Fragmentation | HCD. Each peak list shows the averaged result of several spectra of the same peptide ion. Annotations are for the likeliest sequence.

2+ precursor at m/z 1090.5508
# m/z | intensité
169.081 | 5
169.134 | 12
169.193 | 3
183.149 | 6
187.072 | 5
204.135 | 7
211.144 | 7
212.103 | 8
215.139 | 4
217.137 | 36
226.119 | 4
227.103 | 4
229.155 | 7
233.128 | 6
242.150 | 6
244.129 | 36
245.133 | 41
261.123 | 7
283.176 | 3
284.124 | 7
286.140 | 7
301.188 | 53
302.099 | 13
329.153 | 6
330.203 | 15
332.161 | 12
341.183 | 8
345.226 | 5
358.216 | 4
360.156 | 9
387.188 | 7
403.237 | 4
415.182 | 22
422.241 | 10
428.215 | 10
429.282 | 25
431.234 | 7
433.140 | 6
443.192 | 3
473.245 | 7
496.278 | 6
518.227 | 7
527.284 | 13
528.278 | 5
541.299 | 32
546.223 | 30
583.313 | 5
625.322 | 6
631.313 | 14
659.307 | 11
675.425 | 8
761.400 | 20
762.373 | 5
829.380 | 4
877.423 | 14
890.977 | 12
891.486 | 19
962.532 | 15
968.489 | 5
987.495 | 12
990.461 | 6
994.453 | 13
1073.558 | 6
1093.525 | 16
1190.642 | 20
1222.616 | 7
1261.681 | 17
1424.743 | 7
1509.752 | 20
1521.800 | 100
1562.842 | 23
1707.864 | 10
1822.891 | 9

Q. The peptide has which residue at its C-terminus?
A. Lysine [K].

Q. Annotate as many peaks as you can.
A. 204.135 y2 | 301.188 y3 | 429.282 y4 | 675.425 y6 | 891.486 y8 | 962.532 y9 | 1190.642 y11 | 1261.681 y12 | 1424.743 y13 | 1521.800 y14 | 761.400 y14^2+ | 1707.864 y16 | 1822.891 y17 | 968.489 y18^2+ | 245.133 b2 | 358.216 b3 | 473.245 b4 | 659.307 b6 | 990.461 b9 | 283.176 y3-H2O | 1073.558 y10-H2O | 217.137 a2 | 631.313 a6 | 187.072 int GE | 227.103 int EP | 233.128 int PY-CO | 261.123 int PY | 284.124 int GEP | 286.140 int LDG | 302.099 int DGE | 332.161 int PYA | 360.156 int MLD | 387.188 int VEAS | 415.182 int LDGE | 431.234 int PYAV

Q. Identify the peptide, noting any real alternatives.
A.
  IMLDGEPYAVEASEFVKPGK (confidence 99%)

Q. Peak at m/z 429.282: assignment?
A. What appears at m/z 429.282 is y4, namely the last 4 residues (KPGK), charge 1+.

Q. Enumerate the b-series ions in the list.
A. b2, b3, b4, b6 and b9.

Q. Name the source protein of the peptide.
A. Elongation factor P (efp, P0A6N4), residues 15 to 34.